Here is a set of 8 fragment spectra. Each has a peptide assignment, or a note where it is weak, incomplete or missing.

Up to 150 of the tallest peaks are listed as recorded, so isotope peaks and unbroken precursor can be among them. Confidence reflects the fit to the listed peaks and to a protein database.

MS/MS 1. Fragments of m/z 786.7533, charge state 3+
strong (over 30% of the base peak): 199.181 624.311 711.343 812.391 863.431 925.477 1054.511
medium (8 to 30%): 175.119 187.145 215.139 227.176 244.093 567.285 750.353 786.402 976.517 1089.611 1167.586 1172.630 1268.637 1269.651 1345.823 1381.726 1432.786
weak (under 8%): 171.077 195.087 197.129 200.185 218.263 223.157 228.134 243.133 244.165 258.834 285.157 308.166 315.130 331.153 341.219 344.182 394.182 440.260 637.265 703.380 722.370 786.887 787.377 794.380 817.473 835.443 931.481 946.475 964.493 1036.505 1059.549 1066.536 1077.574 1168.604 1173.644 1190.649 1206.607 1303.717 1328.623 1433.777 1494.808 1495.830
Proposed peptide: LLNEAQGHIITLEITSGQTYR via the M+1 peak 0.99
Chemical formula: C103H169N29O34
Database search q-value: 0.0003
Organism: Verticillium dahliae
Identified fragments: y(1) +R 175.119, y(4) +QTY 567.285, y(5) +G 624.311, y(6) +S 711.343, y(7) +T 812.391, y(8) +I 925.477, y(9) +E 1054.511, y(10) +L 1167.586, y(11) +T 1268.637, y(12) +I 1381.726, y(13) +I 1494.808, b(2) +LL 227.176, b(3) +N 341.219, b(8) 863.431, b(9) +I 976.517, b(10) +I 1089.611, b(11) +T 1190.649, b(12) +L 1303.717, b(13) +E 1432.786, y(7)-H2O 794.380, y(9)-H2O 1036.505, b(11)-H2O 1172.630, a(2) 199.181, a(8) 835.443, IT-CO internal 187.145, GH internal 195.087, IT-H2O internal 197.129, IT internal 215.139, LN internal 228.134, LE internal 243.133, NE internal 244.093, NEA internal 315.130, TLE internal 344.182, AQGH internal 394.182, a(2) M+1 200.185, y(11) M+1 1269.651, b(13) M+1 1433.777

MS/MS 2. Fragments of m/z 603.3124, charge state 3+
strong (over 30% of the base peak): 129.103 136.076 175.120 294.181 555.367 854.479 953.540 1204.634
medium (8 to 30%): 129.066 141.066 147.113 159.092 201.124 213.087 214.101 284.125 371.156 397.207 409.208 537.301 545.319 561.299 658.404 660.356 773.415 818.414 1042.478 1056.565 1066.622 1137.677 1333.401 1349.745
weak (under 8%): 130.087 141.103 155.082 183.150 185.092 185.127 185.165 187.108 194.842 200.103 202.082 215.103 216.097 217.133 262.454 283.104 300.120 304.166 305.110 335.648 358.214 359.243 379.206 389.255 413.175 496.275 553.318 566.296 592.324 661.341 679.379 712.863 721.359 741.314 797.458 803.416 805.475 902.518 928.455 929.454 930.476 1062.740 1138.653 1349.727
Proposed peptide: AGAGN(deam)SPDAIVGFIKDFK 0.75 / AGAGNSPDAIVGFIKDFK via the M+1 peak 0.15
Identified fragments (top candidate): y(1) +K 147.113, y(2) +F 294.181, y(3) +D 409.208, y(4) +K 537.301, y(6) +FI 797.458, y(7) +G 854.479, y(8) +V 953.540, y(9) +I 1066.622, y(10) +A 1137.677, y(12) +PD 1349.745, b(2) +AG 129.066, b(3) +A 200.103, y(1)-H2O 129.103, y(1)-NH3 130.087, PDA internal 284.125, N(deam)SP internal 300.120, VGF internal 304.166, SPDA internal 371.156, FIK internal 389.255, PDAI internal 397.207, PDAIV internal 496.275

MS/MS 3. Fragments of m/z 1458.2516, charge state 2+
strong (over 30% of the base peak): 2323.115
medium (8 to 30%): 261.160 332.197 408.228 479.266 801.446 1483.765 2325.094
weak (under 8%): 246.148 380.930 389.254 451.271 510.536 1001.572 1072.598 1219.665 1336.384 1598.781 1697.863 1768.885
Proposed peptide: FLFAIPVNEDAVDTYFASLPSIDLTR via the M+1 peak 0.99
Chemical formula: C136H204N30O41
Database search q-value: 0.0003
Organism: Verticillium dahliae
Identified fragments: y(3) +LTR 389.254, y(7) 801.446, y(9) +SL 1001.572, y(10) +A 1072.598, y(11) +F 1219.665, y(13) +TY 1483.765, y(14) +D 1598.781, y(15) +V 1697.863, y(16) +A 1768.885, y(21) 2323.115, b(2) +FL 261.160, b(3) +F 408.228, b(4) +A 479.266, a(4) 451.271, LFA internal 332.197

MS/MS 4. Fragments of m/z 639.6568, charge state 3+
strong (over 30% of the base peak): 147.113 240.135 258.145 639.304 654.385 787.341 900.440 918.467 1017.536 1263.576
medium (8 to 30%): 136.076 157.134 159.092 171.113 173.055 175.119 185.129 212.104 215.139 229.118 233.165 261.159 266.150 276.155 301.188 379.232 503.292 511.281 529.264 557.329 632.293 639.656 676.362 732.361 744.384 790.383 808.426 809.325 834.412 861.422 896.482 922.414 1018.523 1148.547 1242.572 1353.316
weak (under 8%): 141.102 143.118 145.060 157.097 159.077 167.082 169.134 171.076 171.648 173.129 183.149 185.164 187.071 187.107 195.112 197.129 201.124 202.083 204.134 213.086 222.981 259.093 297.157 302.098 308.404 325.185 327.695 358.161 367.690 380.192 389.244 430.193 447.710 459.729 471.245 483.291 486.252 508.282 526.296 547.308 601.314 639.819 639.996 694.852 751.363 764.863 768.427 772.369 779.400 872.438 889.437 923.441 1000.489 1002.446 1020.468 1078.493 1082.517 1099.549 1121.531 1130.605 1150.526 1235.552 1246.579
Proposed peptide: no peptide assigned

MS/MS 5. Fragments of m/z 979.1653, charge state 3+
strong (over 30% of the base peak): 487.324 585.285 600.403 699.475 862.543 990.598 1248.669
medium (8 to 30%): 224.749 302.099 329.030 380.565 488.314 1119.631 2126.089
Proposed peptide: AGEDLVITASGTVDEDIEEGAYVLLQVK via the M+1 peak 0.90
Chemical formula: C128H208N30O48
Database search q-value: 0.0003
Organism: Verticillium dahliae
Identified fragments: y(4) 487.324, y(5) +L 600.403, y(6) +V 699.475, y(7) +Y 862.543, y(9) +GA 990.598, y(10) +E 1119.631, y(11) +E 1248.669, b(6) 585.285, GED internal 302.099

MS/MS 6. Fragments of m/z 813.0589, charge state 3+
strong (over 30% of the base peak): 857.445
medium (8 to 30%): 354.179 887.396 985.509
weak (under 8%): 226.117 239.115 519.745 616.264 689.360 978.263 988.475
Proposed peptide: AVPQQGTAPTQEGGEGAPATGGAVER via the M+1 peak 0.15 / AVPQQGTAPTQ(deam)EGGEGAPATGGAVER 0.15 / AVPQQ(deam)GTAPTQEGGEGAPATGGAVER 0.15 / AVPQ(deam)QGTAPTQEGGEGAPATGGAVER 0.15
Identified fragments (top candidate): y(7) 689.360, y(9) +PA 857.445, y(11) +GA 985.509, PQ internal 226.117, PQQ internal 354.179

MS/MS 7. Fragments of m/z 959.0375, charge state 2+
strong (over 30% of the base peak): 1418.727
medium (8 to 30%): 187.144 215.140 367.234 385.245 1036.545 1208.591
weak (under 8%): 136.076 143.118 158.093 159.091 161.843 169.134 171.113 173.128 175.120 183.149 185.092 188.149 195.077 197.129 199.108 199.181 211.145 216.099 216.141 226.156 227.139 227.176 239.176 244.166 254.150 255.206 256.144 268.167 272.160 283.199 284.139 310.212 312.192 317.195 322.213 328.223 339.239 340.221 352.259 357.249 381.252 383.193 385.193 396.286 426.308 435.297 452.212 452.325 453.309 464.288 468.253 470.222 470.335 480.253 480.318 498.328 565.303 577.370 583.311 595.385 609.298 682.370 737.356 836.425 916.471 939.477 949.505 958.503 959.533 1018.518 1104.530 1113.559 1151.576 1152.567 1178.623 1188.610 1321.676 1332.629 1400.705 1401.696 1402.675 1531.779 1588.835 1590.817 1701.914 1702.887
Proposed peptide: TLLGLPIGDSIVQEYAAR via the M+1 peak 0.90
Chemical formula: C86H142N22O27
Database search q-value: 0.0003
Identified fragments: y(1) +R 175.120, y(3) +AA 317.195, y(4) +Y 480.253, y(5) +E 609.298, y(6) +Q 737.356, y(7) +V 836.425, y(8) +I 949.505, y(9) +S 1036.545, y(10) +D 1151.576, y(11) +G 1208.591, y(12) +I 1321.676, y(13) +P 1418.727, y(15) +GL 1588.835, y(16) +L 1701.914, b(2) +TL 215.140, b(3) +L 328.223, b(4) +G 385.245, b(5) +L 498.328, b(6) +P 595.385, y(1)-NH3 158.093, y(9)-H2O 1018.518, y(13)-H2O 1400.705, b(2)-H2O 197.129, b(3)-H2O 310.212, b(4)-H2O 367.234, b(5)-H2O 480.318, b(6)-H2O 577.370, a(2) 187.144, a(4) 357.249, a(5) 470.335, LG-CO internal 143.118, LG internal 171.113, LP-CO internal 183.149, LL-CO internal 199.181, LP internal 211.145, LL internal 227.176, GLP internal 268.167, LGLP internal 381.252, PIGD internal 383.193, PIGDS internal 470.222, PIGDSI internal 583.311, immonium Y 136.076, a(2) M+1 188.149, b(2) M+1 216.141, y(13)-H2O M+1 1401.696

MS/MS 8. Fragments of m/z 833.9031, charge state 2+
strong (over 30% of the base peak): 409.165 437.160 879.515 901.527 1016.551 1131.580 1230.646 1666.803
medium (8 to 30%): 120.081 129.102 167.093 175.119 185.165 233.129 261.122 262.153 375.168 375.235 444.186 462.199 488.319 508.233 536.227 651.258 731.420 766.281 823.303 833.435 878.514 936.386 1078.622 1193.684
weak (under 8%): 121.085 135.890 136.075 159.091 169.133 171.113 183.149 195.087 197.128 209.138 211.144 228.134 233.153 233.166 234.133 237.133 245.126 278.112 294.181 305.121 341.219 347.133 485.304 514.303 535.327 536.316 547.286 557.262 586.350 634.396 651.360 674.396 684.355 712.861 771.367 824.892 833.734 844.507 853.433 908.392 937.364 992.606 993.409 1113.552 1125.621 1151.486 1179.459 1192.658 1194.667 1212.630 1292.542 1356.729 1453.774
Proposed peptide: C(pyrocam)VGHVDDGLGWLLSR 0.75
Identified fragments: y(1) +R 175.119, y(2) +S 262.153, y(3) +L 375.235, y(4) +L 488.319, y(5) +W 674.396, y(6) +G 731.420, y(7) +L 844.507, y(8) +G 901.527, y(9) +D 1016.551, y(10) +D 1131.580, y(11) +V 1230.646, y(12) 2+ +H 684.355, y(13) 2+ +G 712.861, b(4) 437.160, b(5) +V 536.227, b(6) +D 651.258, b(7) +D 766.281, b(8) +G 823.303, b(9) +L 936.386, b(10) +G 993.409, y(2)-NH3 245.126, y(11)-H2O 1212.630, a(4) 409.165, a(5) 508.233, a(9) 908.392, parent-H2O 2+ 824.892, parent 1666.803, GH-CO internal 167.093, GL internal 171.113, GH internal 195.087, HV-CO internal 209.138, GLG internal 228.134, HV internal 237.133, immonium W 159.091

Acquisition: Organism(s): Verticillium dahliae JR2. The digestion used trypsin. The peptides were measured on Q Exactive HF. Fragment peaks have been charge-reduced to 1+ wherever their charge could be determined.